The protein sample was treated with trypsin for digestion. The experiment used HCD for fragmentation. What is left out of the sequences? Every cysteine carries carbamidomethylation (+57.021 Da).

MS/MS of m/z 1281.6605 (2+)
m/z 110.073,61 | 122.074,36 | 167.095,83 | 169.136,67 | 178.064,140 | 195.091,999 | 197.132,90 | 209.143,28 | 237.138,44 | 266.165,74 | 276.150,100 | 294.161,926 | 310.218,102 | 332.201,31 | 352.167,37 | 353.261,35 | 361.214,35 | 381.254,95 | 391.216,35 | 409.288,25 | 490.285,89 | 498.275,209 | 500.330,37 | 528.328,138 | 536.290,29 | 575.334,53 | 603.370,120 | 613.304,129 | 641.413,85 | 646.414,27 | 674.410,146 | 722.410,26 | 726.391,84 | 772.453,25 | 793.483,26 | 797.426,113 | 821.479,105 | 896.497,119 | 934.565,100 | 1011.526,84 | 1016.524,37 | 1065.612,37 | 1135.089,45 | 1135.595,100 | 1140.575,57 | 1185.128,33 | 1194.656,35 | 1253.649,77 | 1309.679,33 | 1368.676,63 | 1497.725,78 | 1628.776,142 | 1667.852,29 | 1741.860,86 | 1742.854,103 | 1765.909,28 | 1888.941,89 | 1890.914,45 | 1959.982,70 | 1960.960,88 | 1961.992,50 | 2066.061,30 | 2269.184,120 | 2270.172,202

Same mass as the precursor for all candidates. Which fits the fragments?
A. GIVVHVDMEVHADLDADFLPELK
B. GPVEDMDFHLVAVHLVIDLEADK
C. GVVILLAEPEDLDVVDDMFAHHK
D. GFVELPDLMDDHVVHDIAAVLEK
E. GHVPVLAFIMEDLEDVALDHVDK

E; GHVPVLAFIMEDLEDVALDHVDK. Matched b and y ion counts: 0 for A, 0 for B, 0 for C, 0 for D and 27 for E.

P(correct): 0.99
Labelled peaks:
110.07: Imm-H
167.10: a2
169.14: internal VP-CO
195.09: b2
197.13: internal VP
209.14: internal HV-CO
237.14: internal HV
266.17: a3
276.15: b3-H2O
294.16: b3
310.22: internal PVL
332.20: internal LAF
352.17: internal DHV
361.21: y3
381.25: internal PVLA
391.22: b4
409.29: internal VPVL
490.29: b5
498.28: y4
528.33: internal PVLAF
603.37: b6
613.30: y5
641.41: internal PVLAFI
646.41: a7
674.41: b7
726.39: y6
793.48: a8
797.43: y7
821.48: b8
896.50: y8
934.57: b9
1011.53: y9
1065.61: b10
1135.09: y20++
1135.60: y20++ isotope
1140.58: y10
1194.66: b11
1253.65: y11
1309.68: b12
1368.68: y12
1497.73: y13
1628.78: y14
1741.86: y15
1742.85: y15 isotope
1765.91: b16
1888.94: y16
1959.98: y17
2269.18: y20
2270.17: y20 isotope